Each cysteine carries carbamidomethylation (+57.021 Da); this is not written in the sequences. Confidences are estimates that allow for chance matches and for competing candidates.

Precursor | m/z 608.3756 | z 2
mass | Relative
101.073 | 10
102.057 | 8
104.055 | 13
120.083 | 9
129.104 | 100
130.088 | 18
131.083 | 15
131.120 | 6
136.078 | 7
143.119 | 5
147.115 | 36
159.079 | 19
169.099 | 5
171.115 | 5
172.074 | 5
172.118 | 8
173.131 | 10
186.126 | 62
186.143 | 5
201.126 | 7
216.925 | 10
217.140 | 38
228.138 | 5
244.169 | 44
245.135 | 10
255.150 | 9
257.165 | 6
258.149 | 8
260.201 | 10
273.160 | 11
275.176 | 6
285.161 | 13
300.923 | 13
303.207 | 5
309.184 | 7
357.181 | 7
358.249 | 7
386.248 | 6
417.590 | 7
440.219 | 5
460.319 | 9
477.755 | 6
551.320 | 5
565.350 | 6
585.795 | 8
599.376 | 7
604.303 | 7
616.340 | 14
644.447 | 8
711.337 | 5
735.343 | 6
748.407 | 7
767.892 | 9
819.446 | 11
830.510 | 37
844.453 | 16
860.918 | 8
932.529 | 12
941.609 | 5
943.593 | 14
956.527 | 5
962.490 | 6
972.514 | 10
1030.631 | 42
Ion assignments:
* 147.115 = y1
* 260.201 = y2
* 460.319 = y4
* 644.447 = y6
* 830.510 = y8
* 943.593 = y9
* 1030.631 = y10
* 186.126 = b2
* 273.160 = b3
* 386.248 = b4
* 129.104 = y1-H2O
* 130.088 = y1-NH3
* 169.099 = b2-NH3
* 255.150 = b3-H2O
* 358.249 = a4
* 599.376 = precursor-H2O++
* 258.149 = internal-SIG
* 102.057 = imm(E)
Best hit: GKSIGEAISILK - 99%
Molecular formula: C54H98N14O17; Theoretical neutral mass: 1214.7234 Da; Cleavages seen: 7 of 11; Neutral mass: 1214.737 Da

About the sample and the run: Conditions of this sample: material: bacterial cells; medium: meat simulation medium; time: exponential growth phase. The enzyme used for digestion was trypsin. Spectra were recorded on Q Exactive HF-X using HCD fragmentation.